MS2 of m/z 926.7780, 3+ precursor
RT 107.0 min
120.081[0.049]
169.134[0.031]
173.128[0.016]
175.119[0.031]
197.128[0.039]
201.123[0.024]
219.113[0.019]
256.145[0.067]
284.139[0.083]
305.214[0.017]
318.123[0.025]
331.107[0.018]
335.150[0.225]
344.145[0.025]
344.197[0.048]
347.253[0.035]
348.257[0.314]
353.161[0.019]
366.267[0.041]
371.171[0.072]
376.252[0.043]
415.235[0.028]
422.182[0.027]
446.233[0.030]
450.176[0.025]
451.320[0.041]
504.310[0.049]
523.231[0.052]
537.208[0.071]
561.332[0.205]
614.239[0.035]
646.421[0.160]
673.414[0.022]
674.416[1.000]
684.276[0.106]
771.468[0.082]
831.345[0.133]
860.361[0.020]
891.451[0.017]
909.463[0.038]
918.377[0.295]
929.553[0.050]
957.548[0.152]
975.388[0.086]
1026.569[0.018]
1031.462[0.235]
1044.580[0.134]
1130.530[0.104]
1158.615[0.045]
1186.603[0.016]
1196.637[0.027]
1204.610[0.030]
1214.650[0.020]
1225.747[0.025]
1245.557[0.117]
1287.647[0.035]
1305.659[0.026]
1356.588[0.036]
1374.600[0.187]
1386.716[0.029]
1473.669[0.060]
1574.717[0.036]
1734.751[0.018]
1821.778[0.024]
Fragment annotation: 175.12 (y1) | 335.15 (y2) | 450.18 (y3) | 537.21 (y4) | 684.28 (y5) | 831.35 (y6) | 918.38 (y7) | 1031.46 (y8) | 1130.53 (y9) | 1245.56 (y10) | 1374.60 (y11) | 1473.67 (y12) | 1574.72 (y13) | 1734.75 (y14) | 1821.78 (y15) | 376.25 (b1) | 504.31 (b2) | 561.33 (b3) | 674.42 (b4) | 771.47 (b5) | 957.55 (b6) | 1044.58 (b7) | 1204.61 (b8) | 1305.66 (b9) | 318.12 (y2-17) | 1356.59 (y11-18) | 1026.57 (b7-18) | 1186.60 (b8-18) | 1287.65 (b9-18) | 1386.72 (b10-18) | 348.26 (a1) | 646.42 (a4) | 929.55 (a6) | 173.13 (internal TV-28) | 201.12 (internal TV) | 256.15 (internal PW-28) | 284.14 (internal PW) | 344.15 (internal VED) | 353.16 (internal PWS-18) | 371.17 (internal PWS) | 120.08 (immonium F) | 305.21 (tag ion)
Candidate: (tmtpro)-AQGLPWSC(cam)TVEDVLSFFSDC(cam)R (confidence 99%)
Modified residues: a TMTpro tag on the N-terminus, carbamidomethylation on C8 and carbamidomethylation on C20 | Monoisotopic mass: 2777.3114 Da | Intensity explained: 86% | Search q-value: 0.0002 | Protein match: G-rich sequence factor 1 (Grsf1, A0A8I6G4I5) | Taxon: Rattus norvegicus | Precursor neutral mass: 2777.312 Da

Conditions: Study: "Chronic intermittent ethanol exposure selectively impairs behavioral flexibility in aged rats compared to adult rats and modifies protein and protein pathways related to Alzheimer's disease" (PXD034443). The sample was prepared from Rattus norvegicus. Recorded for this sample: material: hippocampus; time: young adult (8 weeks old at start); tmt mix: ethanol gavage and water gavage rats; fraction: 13. The proteins underwent trypsin digestion. Instrument: Q Exactive HF.